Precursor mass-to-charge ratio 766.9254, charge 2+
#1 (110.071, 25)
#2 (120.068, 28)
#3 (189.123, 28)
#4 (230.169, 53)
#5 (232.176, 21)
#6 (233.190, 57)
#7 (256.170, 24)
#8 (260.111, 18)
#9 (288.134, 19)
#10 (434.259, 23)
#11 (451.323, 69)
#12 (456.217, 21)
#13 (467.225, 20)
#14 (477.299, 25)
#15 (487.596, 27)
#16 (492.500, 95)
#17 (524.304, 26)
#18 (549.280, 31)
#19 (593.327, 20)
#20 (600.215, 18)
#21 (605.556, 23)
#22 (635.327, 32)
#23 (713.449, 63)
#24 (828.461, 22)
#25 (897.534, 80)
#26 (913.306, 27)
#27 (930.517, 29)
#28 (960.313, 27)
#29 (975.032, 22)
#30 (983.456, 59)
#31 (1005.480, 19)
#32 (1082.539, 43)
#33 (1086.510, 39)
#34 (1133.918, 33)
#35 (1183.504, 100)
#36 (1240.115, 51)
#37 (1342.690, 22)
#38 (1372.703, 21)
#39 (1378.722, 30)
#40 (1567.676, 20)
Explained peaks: 451.32 y1 +K(+304.21) | 713.45 y3 +YV | 897.53 y5 +PS | 434.26 b1 +(+304.21)-E | 549.28 b2 +D | 983.46 b6 | 1082.54 b7 +V
Proposed peptide: (+304.21)-EDSPSYVK(+304.21)
Match probability: 0.98
Modified residues: a TMTpro tag on the N-terminus and a TMTpro tag on K8
Molecular formula: C56[13C]14H111N11[15N]4O22
Theoretical neutral mass: 1531.8379 Da
Share of listed intensity explained: 26%
Backbone bonds with an ion: 6 of 7
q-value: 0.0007
Protein match: SWI/SNF-related matrix-associated actin-dependent regulator of chromatin subfamily A member 5 (SMARCA5, O60264)
Organism: Homo sapiens
Residues the ladder does not order: P4-S5

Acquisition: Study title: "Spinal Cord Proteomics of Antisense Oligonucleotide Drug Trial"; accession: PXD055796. Biological source: Homo sapiens. Sample conditions: run type: fraction series; material: spinal cord tissue; extract: high-pH reversed-phase peptide fraction; fraction: 60. Digestion of the proteins employed trypsin. Run on Orbitrap Astral, fragmented with HCD.